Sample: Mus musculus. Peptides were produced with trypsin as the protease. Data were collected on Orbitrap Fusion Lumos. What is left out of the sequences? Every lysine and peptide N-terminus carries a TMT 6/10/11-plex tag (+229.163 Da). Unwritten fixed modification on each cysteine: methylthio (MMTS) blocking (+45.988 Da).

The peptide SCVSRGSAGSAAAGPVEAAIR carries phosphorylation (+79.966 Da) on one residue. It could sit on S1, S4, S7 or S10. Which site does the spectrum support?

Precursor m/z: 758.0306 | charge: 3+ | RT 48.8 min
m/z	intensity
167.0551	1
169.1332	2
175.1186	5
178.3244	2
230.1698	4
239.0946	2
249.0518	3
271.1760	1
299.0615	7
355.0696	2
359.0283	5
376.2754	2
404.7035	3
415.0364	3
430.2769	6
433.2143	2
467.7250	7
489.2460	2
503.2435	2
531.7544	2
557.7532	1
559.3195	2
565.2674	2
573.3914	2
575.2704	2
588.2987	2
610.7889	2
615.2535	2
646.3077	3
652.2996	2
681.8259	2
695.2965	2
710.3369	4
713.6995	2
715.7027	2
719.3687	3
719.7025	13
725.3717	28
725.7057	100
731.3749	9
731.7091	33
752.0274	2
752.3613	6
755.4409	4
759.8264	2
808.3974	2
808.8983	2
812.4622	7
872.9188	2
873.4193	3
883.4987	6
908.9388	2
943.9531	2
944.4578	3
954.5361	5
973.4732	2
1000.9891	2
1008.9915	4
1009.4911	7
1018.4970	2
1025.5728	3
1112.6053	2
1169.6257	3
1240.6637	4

SCVSRGS[Phospho]AGSAAAGPVEAAIR, with S7 as the site. The signal assigned to b5(2+) at 404.7035, b6(2+) at 433.2143 and b4 at 652.2996 is compatible with S7 and not with S4. S7 fits y12 at 1112.6053, y13 at 1169.6257 and y14 at 1240.6637; the alternative, S10, fails to. A modification at S7 accounts for b5(2+) at 404.7035, b3 at 565.2674 and b4 at 652.2996, whereas one at S1 does not.

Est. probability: 0.99
Peak annotations: 725.3717 precursor-H3PO4(3+), 467.7250 b7-H3PO4(2+), 812.4622 y8, 430.2769 y4, 883.4987 y9, 752.3613 precursor-NH3(3+), 175.1186 y1, 954.5361 y10, 710.3369 b14-H3PO4(2+), 755.4409 y7, 230.1698 tag ion, 1240.6637 y14, 1169.6257 y13, 1025.5728 y11, 944.4578 b19-H3PO4(2+) 13C, 873.4193 b17-H3PO4(2+) 13C, 646.3077 b12-H3PO4(2+), 404.7035 b5(2+), 503.2435 b8-H3PO4(2+), 1112.6053 y12, 872.9188 b17-H3PO4(2+), 752.0274 precursor-H2O(3+), 559.3195 y5, 695.2965 b12(2+), 610.7889 b11-H3PO4(2+), 531.7544 b9-H3PO4(2+), 681.8259 b13-H3PO4(2+), 565.2674 b3, 575.2704 b10-H3PO4(2+), 652.2996 b4, 943.9531 b19-H3PO4(2+), 615.2535 b10-H2O(2+), 433.2143 b6(2+), 808.3974 b5, 271.1760 y2-NH3